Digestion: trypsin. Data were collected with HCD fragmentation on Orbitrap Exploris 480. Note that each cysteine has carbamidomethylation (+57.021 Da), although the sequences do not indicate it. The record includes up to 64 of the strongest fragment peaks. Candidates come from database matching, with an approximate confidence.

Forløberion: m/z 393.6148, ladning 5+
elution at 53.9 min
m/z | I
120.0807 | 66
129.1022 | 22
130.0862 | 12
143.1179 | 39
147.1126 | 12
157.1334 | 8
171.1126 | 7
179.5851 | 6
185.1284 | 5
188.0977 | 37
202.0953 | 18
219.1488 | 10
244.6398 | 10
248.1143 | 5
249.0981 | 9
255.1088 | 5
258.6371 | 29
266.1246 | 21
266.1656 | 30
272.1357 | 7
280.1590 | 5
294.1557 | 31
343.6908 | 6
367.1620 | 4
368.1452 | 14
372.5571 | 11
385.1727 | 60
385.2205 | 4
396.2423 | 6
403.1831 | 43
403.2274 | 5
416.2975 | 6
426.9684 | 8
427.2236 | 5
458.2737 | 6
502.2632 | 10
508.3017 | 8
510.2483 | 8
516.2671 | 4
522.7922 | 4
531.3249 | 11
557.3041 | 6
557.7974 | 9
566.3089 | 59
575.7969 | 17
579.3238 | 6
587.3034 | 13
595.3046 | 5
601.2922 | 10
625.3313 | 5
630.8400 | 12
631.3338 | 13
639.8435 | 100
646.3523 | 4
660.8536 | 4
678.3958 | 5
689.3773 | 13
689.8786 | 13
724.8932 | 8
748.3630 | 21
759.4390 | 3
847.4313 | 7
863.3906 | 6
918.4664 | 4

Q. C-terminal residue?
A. That is lysine (K).

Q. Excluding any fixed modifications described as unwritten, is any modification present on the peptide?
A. Modifications to report: none.

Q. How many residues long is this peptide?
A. Length: 16 residues.

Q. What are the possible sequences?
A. HQHLAVFSERIDDRIK
Confidence in the match: almost certain

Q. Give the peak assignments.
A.
639.84,y10++
120.08,imm(F)
385.17,b3-H2O
566.31,y9++
403.18,b3
143.12,AV-CO internal
294.16,b5++
266.17,y4++
258.64,b4++
129.10,y1-H2O
266.12,b2
202.10,b3++
689.88,y11++ isotope
631.33,y10-NH3++
587.30,b5
689.38,y11++
130.09,y1-NH3
147.11,y1
630.84,y10-H2O++
531.32,y4
557.80,y9-NH3++
249.10,b2-NH3
724.89,y12++
157.13,LA-CO internal
171.11,AV internal
272.14,DR internal
557.30,y9-H2O++
343.69,b6++
416.30,y3
458.27,y7++
185.13,LA internal
248.11,b2-H2O
516.27,b4
646.35,y5
522.79,y8++
385.22,RID internal
759.44,y6

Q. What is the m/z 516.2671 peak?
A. At m/z 516.2671 the ion is b4, which denotes the first 4 residues (HQHL), charge 1+.

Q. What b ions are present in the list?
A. b2, b3, b4, b5 and b6.

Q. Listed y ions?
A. y1, y3, y4, y5, y6, y7, y8, y9, y10, y11 and y12.

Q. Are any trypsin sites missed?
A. 2 missed: after R10 and R14.